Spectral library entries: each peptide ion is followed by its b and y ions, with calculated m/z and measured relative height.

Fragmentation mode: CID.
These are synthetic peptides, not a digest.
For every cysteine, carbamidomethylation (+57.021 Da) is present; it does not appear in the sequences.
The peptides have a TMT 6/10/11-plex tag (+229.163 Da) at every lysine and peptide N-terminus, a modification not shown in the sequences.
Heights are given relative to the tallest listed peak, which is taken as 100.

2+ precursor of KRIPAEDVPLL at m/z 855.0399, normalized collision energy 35
634.890   100 (b7^2)
684.424   26 (b8^2)
789.493   18 (b10^2)
577.377   9 (b6^2)
1367.841   9 (b8)
1268.773   8 (b7)
732.951   7 (b9^2)
743.529   3 (b2)
342.239   2 (y3)
512.855   1 (b5^2)
587.428   1 (b1)
856.613   1 (b3)
1122.652   1 (y10)

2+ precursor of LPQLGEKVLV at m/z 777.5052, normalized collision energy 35
1211.756   100 (y9)
718.966   79 (b9^2)
662.424   57 (b8^2)
343.254   44 (b1)
612.889   27 (b7^2)
606.382   21 (y9^2)
873.561   17 (y6)
687.497   12 (y4)
986.645   10 (y7)
681.450   8 (b4)
867.514   8 (b6)
568.366   6 (b3)
816.539   3 (y5)
1114.703   3 (y8)
231.170   2 (y2)
738.471   2 (b5)
557.855   1 (y8^2)

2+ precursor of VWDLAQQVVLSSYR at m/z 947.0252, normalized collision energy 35
630.345   100 (b3)
1263.706   79 (y11)
1564.812   33 (y13)
743.429   23 (b4)
814.466   22 (b5)
1150.621   22 (y10)
1378.733   18 (y12)
329.239   17 (b1)
1079.584   17 (y9)
1169.652   15 (b8)
724.399   14 (y6)
1268.720   14 (b9)
625.330   13 (y5)
1070.583   13 (b7)
512.246   11 (y4)
515.318   11 (b2)
823.467   10 (y7)
1381.804   9 (b10)
425.214   4 (y3)
951.526   4 (y8)
632.356   3 (y11^2)
1468.836   3 (b11)
1718.932   2 (b13)
338.182   1 (y2)
782.910   1 (y13^2)

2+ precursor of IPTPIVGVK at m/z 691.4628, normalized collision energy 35
1039.671   100 (y8)
343.254   39 (b1)
841.571   12 (y6)
532.366   10 (y3)
376.276   7 (y1)
631.434   7 (y4)
541.355   6 (b3)
421.289   4 (y6^2)
850.560   4 (b6)
520.339   3 (y8^2)
751.492   3 (b5)
1006.650   3 (b8)
475.344   2 (y2)
907.581   2 (b7)
942.619   1 (y7)

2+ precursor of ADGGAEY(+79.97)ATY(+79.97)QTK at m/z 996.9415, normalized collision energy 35
416.234   100 (b2)
1577.649   80 (y11)
730.357   33 (b6)
949.459   33 (y5)
1020.496   31 (y6)
973.387   30 (b7)
376.276   25 (y1)
601.314   21 (b5)
1263.526   21 (y7)
477.323   17 (y2)
605.382   17 (y3)
530.277   16 (b4)
848.412   15 (y4)
1044.424   15 (b8)
473.256   12 (b3)
1463.606   10 (y9)
1520.627   9 (y10)
1692.676   9 (y12)
1516.560   8 (b11)
301.207   7 (b1)
1388.501   4 (b10)
1145.471   3 (b9)
1617.607   3 (b12)
846.841   2 (y12^2)
1392.569   2 (y8)
732.307   1 (y9^2)
760.817   1 (y10^2)

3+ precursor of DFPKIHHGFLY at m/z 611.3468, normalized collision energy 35
598.863   100 (b6^2)
667.393   39 (b7^2)
530.334   36 (b5^2)
636.314   36 (y5)
744.422   28 (y10^2)
345.197   19 (b1)
473.792   19 (b4^2)
695.903   19 (b8^2)
769.438   19 (b9^2)
589.318   8 (b3)
773.373   8 (y6)
295.165   6 (y2)
318.661   6 (y5^2)
492.266   6 (b2)
670.887   6 (y9^2)
825.980   6 (b10^2)
443.732   3 (y7^2)
499.255   3 (y4)

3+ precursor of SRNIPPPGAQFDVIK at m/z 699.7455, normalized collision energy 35
755.404   100 (b12^2)
624.357   61 (b10^2)
588.428   41 (y3)
489.360   36 (y2)
804.938   31 (b13^2)
650.877   30 (y10^2)
376.276   29 (y1)
850.524   25 (y5)
587.346   17 (b3)
447.772   16 (b6^2)
755.945   16 (y12^2)
861.480   16 (b14^2)
560.327   14 (b9^2)
524.809   11 (b8^2)
399.245   10 (b5^2)
553.824   8 (y8^2)
1203.693   8 (y9)
1119.647   7 (b9)
473.303   6 (b2)
797.483   6 (b5)
294.177   5 (b3^2)
496.298   5 (b7^2)
703.455   5 (y4)
978.582   5 (y6)
602.350   4 (y9^2)
1048.610   4 (b8)
350.719   3 (b4^2)
812.967   3 (y13^2)
1049.619   3 (y7)
1106.641   3 (y8)
1247.706   3 (b10)
237.155   2 (b2^2)
991.589   2 (b7)
1300.746   2 (y10)
1397.799   2 (y11)
891.017   1 (y14^2)
894.536   1 (b6)

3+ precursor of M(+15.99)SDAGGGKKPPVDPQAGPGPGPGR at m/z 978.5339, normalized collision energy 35
990.512   100 (y11)
1178.624   19 (b8)
768.445   11 (b9^2)
1398.712   9 (y15)
579.265   7 (b3)
915.032   6 (b12^2)
699.860   3 (y15^2)
1535.882   3 (b9)
694.363   2 (y8)
1085.629   2 (y18^2)
1105.538   2 (y12)
637.342   1 (y7)
765.400   1 (y9)
878.489   1 (y16^2)
893.459   1 (y10)
1114.139   1 (y19^2)
1142.650   1 (y20^2)
1149.130   1 (b17^2)
1235.682   1 (y22^2)
1301.660   1 (y14)
1380.241   1 (b23^2)